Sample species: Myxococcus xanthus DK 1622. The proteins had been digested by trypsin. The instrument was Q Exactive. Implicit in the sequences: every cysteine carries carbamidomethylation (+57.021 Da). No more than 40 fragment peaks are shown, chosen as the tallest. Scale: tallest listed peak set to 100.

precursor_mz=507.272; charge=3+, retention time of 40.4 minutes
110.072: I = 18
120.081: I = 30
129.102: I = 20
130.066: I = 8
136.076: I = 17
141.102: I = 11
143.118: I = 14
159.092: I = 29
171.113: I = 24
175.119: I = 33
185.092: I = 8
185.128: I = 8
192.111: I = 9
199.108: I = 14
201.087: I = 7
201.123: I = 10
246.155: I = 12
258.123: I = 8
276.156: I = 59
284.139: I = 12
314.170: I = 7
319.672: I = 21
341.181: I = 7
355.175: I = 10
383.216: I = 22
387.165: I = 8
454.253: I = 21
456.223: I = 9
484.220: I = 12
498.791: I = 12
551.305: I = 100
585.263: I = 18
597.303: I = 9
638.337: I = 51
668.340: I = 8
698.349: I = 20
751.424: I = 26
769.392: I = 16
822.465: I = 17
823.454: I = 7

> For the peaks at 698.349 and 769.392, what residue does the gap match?
Delta = 71.043; match: alanine (A) (residue mass 71.037).

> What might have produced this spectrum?
TPWAEIALSPAHAR, high, 99%

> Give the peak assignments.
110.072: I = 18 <imm(H)>
120.081: I = 30 <?>
129.102: I = 20 <?>
130.066: I = 8 <?>
136.076: I = 17 <?>
141.102: I = 11 <?>
143.118: I = 14 <?>
159.092: I = 29 <imm(W)>
171.113: I = 24 <a2>
175.119: I = 33 <y1>
185.092: I = 8 <internal SP>
185.128: I = 8 <internal IA>
192.111: I = 9 <y3++>
199.108: I = 14 <b2>
201.087: I = 7 <internal AE>
201.123: I = 10 <internal LS>
246.155: I = 12 <y2>
258.123: I = 8 <internal WA>
276.156: I = 59 <y5++>
284.139: I = 12 <internal PW>
314.170: I = 7 <internal AEI>
319.672: I = 21 <y6++>
341.181: I = 7 <?>
355.175: I = 10 <internal PWA>
383.216: I = 22 <y3>
387.165: I = 8 <internal WAE>
454.253: I = 21 <y4>
456.223: I = 9 <b4>
484.220: I = 12 <internal PWAE>
498.791: I = 12 <?>
551.305: I = 100 <y5>
585.263: I = 18 <b5>
597.303: I = 9 <internal PWAEI>
638.337: I = 51 <y6>
668.340: I = 8 <internal PWAEIA>
698.349: I = 20 <b6>
751.424: I = 26 <y7>
769.392: I = 16 <b7>
822.465: I = 17 <y8>
823.454: I = 7 <?>